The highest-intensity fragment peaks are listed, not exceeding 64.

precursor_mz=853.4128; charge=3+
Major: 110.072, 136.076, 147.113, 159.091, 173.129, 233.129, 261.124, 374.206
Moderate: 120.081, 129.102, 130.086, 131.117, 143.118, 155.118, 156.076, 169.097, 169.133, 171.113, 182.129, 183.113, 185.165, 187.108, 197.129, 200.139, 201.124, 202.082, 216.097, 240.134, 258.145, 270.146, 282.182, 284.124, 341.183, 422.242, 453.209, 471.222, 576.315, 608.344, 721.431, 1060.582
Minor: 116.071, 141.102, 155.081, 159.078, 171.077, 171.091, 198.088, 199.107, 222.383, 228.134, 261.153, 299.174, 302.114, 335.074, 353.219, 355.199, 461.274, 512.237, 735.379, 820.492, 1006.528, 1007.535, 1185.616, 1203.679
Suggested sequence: ATTSGAPADVESSQASDYVIFSNIK
Reliability: fairly high
Other candidates: n/a
Formula: C110H172N28O42
Calculated monoisotopic mass: 2557.2184 Da
Mass error: -0.7 ppm
Intensity explained: 31%
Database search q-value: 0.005
Species: Ceriporiopsis subvermispora
Stretches of unproven order: A1-A15, S16-Y18, S22-I24
Assignments:
mz,ion
120.081,immonium F
129.102,y1-18
130.086,y1-17
136.076,immonium Y
147.113,y1
155.081,b2-18
198.088,int SGA-18
216.097,int SGA
240.134,int APA
284.124,int PAD
461.274,y4
471.222,b6-18
512.237,int PADVE
608.344,y5
721.431,y6
820.492,y7
1185.616,y10

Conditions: The study covers Trametes versicolor and Gelatoporia subvermispora. Protease used: trypsin. Run on Q Exactive.